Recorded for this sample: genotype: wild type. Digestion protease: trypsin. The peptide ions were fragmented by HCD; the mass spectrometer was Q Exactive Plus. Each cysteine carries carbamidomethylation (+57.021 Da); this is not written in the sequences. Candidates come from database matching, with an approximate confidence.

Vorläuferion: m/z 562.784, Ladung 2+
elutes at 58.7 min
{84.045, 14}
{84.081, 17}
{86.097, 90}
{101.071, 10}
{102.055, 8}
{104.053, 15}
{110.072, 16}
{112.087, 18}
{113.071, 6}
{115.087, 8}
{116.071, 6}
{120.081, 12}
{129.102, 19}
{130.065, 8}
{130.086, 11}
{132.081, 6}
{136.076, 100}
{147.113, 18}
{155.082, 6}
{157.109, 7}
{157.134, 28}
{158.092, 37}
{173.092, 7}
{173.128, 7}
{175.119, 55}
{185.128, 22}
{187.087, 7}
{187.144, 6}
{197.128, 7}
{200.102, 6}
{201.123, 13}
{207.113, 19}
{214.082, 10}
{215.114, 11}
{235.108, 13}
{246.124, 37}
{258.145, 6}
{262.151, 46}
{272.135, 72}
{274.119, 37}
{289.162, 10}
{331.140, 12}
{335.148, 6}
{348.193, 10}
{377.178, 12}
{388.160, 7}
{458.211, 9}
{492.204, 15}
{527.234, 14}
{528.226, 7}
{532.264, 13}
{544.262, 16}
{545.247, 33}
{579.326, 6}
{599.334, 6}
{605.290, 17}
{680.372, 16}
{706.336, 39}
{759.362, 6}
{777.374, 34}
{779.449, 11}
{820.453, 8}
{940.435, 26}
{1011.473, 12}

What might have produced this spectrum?
LAYATIN[Deamidated]DSR
Est. probability: 99%

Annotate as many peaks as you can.
175.12	y1
262.15	y2
377.18	y3
492.20	y4
605.29	y5
706.34	y6
777.37	y7
940.44	y8
1011.47	y9
185.13	b2
348.19	b3
157.11	y1-18
158.09	y1-17
759.36	y7-18
157.13	a2
155.08	internal AT-18
173.09	internal AT
207.11	internal AY-28
235.11	internal AY
86.10	immonium L/I
112.09	immonium R-17
136.08	immonium Y

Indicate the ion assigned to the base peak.
m/z 136.076 represents immonium Y, namely the immonium ion of tyrosine.